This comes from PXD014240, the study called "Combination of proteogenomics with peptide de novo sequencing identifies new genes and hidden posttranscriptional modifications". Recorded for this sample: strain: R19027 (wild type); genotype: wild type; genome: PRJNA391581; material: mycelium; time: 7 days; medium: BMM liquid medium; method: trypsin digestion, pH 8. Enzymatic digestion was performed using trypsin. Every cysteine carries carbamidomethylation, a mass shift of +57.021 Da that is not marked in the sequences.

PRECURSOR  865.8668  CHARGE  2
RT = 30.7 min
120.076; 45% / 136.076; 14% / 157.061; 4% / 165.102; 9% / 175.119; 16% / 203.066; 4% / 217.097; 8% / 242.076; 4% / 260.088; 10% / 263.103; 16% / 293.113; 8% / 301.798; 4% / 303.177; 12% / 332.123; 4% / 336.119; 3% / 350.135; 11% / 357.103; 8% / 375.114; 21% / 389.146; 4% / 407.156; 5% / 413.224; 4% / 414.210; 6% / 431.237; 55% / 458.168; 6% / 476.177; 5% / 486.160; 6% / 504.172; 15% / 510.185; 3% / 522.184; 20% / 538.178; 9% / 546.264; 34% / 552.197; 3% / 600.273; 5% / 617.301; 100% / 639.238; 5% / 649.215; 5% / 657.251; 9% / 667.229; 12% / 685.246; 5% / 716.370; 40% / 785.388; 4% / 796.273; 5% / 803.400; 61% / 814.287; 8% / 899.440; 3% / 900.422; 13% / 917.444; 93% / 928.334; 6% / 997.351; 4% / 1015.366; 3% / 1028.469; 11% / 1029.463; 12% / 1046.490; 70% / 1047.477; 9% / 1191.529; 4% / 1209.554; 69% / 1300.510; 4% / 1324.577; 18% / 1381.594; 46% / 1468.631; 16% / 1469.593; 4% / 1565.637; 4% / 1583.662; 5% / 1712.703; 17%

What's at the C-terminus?
Arginine (R).

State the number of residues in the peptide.
15 residues in total.

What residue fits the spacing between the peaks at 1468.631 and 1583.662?
Gap 115.031: asparagine (N) with deamidation, residue mass 115.027.

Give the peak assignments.
y1+ +R	175.119
y2+ +Q	303.177
y3+ +Q	431.237
y4+ +D	546.264
y5+ +A	617.301
y6+ +V	716.370
y7+ +S	803.400
y8+ +N	917.444
y9+ +E	1046.490
y10+ +Y	1209.554
y11+ +D	1324.577
y12+ +G	1381.594
y13+ +S	1468.631
y14+ +N[Deamidated]	1583.662
b2+ +FN[Deamidated]	263.103
b3+ +S	350.135
b4+ +G	407.156
b5+ +D	522.184
b6+ +Y	685.246
b7+ +E	814.287
b8+ +N	928.334
b9+ +S	1015.366
y3-H2O+	413.224
y3-NH3+	414.210
y5-NH3+	600.273
y7-H2O+	785.388
y8-H2O+	899.440
y8-NH3+	900.422
y9-H2O+	1028.469
y9-NH3+	1029.463
y14-H2O+	1565.637
b3-H2O+	332.123
b4-H2O+	389.146
b5-H2O+	504.172
b7-H2O+	796.273
b9-H2O+	997.351
a6+	657.251
int(N[Deamidated]S)	203.066
int(N[Deamidated]SG-H2O)	242.076
int(N[Deamidated]SG)	260.088
int(YE)	293.113
int(GDY)	336.119
int(N[Deamidated]SGD)	375.114
Y immonium	136.076

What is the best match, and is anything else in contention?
{"FN[Deamidated]SGDYENSVADQQR": "almost certain, 99%"}

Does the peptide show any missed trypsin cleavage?
No, none.

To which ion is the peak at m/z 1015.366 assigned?
At m/z 1015.366: b9+, corresponding to the first 9 residues (FNSGDYENS), charge 1+.

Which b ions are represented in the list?
b2, b3, b4, b5, b6, b7, b8 and b9.